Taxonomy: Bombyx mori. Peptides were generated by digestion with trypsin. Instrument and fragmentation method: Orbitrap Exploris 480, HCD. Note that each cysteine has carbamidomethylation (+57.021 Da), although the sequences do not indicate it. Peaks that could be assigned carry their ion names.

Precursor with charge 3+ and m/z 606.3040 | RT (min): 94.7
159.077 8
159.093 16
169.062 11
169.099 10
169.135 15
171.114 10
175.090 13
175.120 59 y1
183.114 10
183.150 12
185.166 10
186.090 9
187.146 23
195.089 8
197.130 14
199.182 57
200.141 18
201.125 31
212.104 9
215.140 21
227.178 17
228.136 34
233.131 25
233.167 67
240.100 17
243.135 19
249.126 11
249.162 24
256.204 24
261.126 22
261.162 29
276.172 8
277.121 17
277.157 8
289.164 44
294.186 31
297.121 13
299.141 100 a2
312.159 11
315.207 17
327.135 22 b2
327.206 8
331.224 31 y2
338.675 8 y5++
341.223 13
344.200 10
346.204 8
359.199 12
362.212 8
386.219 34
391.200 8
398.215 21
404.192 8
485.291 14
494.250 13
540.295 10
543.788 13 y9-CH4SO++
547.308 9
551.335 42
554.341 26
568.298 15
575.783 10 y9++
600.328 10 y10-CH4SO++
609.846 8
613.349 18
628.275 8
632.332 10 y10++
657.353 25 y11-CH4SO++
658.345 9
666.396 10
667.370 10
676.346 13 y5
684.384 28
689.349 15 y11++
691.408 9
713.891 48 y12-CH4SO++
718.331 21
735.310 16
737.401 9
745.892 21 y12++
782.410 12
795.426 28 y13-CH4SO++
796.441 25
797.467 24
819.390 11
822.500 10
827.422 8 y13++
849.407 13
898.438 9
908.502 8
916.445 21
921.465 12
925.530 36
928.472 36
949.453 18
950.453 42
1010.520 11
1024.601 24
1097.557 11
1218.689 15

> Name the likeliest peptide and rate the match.
YYLNLVLM[Oxidation]DTEDRR (confidence 99%)
Further peaks fit a co-eluting peptide: LLPYIGHVQIAQVPNR (3+), giving b2 227.178, y2 289.164, y3 386.219, y4 485.291, y5 613.349, y6 684.384, y7 797.467, y8 925.530, y9 1024.601